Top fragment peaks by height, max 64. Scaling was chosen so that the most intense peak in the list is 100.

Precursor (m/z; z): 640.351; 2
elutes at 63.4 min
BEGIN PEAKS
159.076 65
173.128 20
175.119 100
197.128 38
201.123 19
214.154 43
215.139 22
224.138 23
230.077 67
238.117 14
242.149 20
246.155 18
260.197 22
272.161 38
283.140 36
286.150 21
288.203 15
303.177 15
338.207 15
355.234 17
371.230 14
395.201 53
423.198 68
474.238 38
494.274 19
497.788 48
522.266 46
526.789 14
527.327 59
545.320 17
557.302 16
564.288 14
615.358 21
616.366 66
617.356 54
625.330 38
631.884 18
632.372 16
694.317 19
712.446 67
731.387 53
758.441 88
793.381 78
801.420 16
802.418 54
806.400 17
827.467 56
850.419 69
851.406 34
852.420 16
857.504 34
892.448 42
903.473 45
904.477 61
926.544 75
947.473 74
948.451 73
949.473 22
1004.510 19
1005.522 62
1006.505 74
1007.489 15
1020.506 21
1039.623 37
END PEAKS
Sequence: VGEHVGDVVQIK 99%
PTMs: none
Source protein: Small-conductance mechanosensitive channel (SPO2323, Q5LR09)
Location: 374-385
Observed mass: 1278.687 Da
Stretches of unproven order: V1-E3, G6-D7, I11-K12
Peak annotations: 260.197 (y2), 371.230 (y3-NH3), 395.201 (a4), 423.198 (b4), 494.274 (a5), 497.788 (y9++), 522.266 (b5), 694.317 (b7), 758.441 (y7), 793.381 (b8), 857.504 (y8), 892.448 (b9), 1020.506 (b10)
Probably co-isolated: QLIVDGKPVVGR (2+), giving 175.119 (y1), 242.149 (b2), 355.234 (b3), 527.327 (y5), 712.446 (y7), 827.467 (y8), 926.544 (y9), 1039.623 (y10)

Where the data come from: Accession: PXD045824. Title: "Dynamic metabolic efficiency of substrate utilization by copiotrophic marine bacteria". The study's record names Alteromonas macleodii and Ruegeria pomeroyi DSS-3. The sample: strain: DSS-3; material: cells; medium: acetate. The digesting enzyme was trypsin. Spectra were acquired on Orbitrap Fusion.